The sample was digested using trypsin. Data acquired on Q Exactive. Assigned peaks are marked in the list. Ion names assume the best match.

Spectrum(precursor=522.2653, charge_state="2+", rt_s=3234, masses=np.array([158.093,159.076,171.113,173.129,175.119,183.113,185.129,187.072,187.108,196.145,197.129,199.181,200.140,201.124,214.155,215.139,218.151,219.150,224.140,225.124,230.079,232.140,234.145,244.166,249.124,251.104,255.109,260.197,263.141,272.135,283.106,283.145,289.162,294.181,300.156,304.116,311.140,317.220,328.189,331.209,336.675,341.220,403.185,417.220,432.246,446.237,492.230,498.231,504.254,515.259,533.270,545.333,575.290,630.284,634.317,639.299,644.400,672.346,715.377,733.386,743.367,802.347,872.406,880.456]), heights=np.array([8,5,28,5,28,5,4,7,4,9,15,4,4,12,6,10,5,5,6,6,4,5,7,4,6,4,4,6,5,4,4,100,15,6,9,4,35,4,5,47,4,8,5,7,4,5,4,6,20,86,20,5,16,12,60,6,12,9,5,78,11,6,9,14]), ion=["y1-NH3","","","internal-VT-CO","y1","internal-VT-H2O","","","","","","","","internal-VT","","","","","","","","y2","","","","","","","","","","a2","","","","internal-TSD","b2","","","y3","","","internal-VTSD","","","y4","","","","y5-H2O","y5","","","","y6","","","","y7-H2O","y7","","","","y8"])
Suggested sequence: YFVTSDVGR
Confidence in the match: near certain
Modified residues: none | Molecular formula: C47H70N12O15 | Explained intensity: 60% | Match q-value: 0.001 | Neutral mass: 1042.516 Da | Residues the ladder does not order: none